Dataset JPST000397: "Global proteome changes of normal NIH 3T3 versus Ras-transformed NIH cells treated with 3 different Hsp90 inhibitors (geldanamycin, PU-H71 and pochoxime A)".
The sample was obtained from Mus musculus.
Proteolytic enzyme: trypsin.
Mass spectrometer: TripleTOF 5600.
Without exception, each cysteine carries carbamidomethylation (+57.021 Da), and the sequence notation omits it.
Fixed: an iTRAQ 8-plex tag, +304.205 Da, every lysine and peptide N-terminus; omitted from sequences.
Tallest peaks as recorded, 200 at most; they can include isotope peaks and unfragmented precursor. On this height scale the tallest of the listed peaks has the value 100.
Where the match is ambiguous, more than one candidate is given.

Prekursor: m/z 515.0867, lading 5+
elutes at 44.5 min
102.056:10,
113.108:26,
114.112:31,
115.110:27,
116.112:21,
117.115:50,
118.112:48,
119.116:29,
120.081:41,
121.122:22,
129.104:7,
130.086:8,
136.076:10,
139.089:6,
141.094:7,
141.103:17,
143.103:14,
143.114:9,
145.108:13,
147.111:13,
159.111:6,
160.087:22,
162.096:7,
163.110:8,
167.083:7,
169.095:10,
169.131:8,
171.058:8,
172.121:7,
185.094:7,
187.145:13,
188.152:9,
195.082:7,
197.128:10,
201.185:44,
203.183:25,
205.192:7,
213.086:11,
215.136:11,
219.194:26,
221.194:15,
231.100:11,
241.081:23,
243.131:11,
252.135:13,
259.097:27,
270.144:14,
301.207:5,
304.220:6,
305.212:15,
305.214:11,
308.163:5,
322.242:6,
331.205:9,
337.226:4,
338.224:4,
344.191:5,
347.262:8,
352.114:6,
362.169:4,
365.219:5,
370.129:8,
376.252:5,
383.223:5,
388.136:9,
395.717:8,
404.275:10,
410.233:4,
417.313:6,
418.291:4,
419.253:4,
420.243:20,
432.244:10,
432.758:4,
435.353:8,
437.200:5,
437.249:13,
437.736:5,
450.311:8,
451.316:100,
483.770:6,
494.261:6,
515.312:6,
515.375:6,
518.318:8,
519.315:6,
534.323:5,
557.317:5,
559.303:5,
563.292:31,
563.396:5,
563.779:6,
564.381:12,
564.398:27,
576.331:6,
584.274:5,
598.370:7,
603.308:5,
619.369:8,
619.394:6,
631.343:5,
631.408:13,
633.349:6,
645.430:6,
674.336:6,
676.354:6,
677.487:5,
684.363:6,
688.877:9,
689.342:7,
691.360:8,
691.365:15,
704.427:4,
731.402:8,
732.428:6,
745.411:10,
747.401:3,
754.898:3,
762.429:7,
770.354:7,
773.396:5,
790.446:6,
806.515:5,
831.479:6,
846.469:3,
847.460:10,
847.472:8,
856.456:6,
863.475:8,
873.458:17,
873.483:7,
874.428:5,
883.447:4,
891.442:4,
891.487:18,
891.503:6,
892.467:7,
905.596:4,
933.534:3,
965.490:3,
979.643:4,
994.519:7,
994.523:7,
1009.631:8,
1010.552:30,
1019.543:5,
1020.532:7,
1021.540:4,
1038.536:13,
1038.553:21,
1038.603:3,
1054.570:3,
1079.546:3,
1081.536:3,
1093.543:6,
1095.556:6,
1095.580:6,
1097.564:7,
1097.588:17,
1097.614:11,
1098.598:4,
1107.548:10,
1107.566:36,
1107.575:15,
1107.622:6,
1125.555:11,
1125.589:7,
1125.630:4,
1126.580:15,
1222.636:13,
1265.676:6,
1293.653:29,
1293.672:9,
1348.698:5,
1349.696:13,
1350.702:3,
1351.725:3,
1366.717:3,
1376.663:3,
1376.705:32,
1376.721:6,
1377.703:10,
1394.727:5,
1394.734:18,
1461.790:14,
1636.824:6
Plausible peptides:
  DRDVTFSPATIEEELIK (confident, 99%)
Modified residues: only the fixed ones
Theoretical neutral mass: 2570.4053 Da
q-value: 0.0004
Protein match: Mesencephalic astrocyte-derived neurotrophic factor (Manf, Q9CXI5)
Location: 43-59
Residues the ladder does not order: I11-E12
Identified fragments:
102.06	imm(E)
113.11	tag reporter
114.11	tag reporter
115.11	tag reporter
116.11	tag reporter
117.12	tag reporter
118.11	tag reporter
119.12	tag reporter
121.12	tag reporter
252.14	int PAT-H2O
270.14	int PAT
305.21	intact tag
388.14	int EEE
395.72	b4++
420.24	b1+
437.25	b5-H2O++
437.74	b5-NH3++
451.32	y1+
559.30	b2-NH3+
563.29	b7++
564.40	y2+
576.33	b2+
603.31	b8-NH3++
674.34	b3-NH3+
677.49	y3+
689.34	b10-NH3++
691.37	b3+
745.41	b11-H2O++
773.40	b4-NH3+
790.45	b4+
806.52	y4+
873.48	b5-H2O+
874.43	b13-H2O++
883.45	b13++
891.49	b5+
1010.55	a6+
1020.53	b6-H2O+
1021.54	b6-H2O+ iso1
1038.55	b6+
1097.59	a7+
1098.60	a7+ iso1
1107.58	b7-H2O+
1125.59	b7+
1222.64	b8+
1265.68	a9+
1293.67	b9+
1366.72	a10+
1376.71	b10-H2O+
1377.70	b10-H2O+ iso1
1394.73	b10+
1636.82	b12+